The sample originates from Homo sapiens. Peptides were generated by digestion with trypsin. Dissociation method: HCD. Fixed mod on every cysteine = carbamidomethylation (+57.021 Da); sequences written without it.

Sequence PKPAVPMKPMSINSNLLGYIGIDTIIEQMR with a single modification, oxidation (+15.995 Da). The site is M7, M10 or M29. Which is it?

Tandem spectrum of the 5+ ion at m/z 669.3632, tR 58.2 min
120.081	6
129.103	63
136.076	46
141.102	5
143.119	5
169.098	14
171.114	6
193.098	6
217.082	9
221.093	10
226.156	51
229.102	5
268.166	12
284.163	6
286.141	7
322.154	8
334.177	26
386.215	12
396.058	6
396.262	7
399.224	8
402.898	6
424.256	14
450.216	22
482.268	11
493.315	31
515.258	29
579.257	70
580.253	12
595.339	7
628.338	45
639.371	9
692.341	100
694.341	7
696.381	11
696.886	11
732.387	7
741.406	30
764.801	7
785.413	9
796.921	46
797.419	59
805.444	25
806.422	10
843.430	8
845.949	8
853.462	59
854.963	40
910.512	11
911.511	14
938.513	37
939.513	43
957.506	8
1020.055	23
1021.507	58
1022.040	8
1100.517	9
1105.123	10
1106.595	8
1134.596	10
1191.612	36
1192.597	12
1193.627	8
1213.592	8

The site turns out to be M29: PKPAVPMKPMSINSNLLGYIGIDTIIEQM[Oxidation]R. Modification at M29 explains y4 at 579.257, y5 at 692.341 and b16++ at 853.462; modification at M10 does not. The site that agrees with y4 at 579.257, y5 at 692.341 and b16++ at 853.462 is M29 and not M7.

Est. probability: 0.99
Peak annotations:
692.34 → y5
579.26 → y4
853.46 → b16++
797.42 → b15++ isotope
1021.51 → y8
226.16 → b2
796.92 → b15++
136.08 → imm(Y)
938.51 → b18++
1191.61 → y10
493.32 → b5
515.26 → y4-CH4SO
334.18 → int LGY
1020.06 → b19++
450.22 → y3
169.10 → int PA
268.17 → int PAV
386.22 → y3-CH4SO
696.89 → b13++ isotope
696.38 → b13++
1134.60 → y9
221.09 → int GY
217.08 → int DT
957.51 → y8-CH4SO
399.22 → int IGID
322.15 → y2
286.14 → int GID
396.26 → int KPAV
171.11 → int AV
193.10 → int GY-CO
229.10 → int PM
141.10 → int PA-CO
143.12 → int AV-CO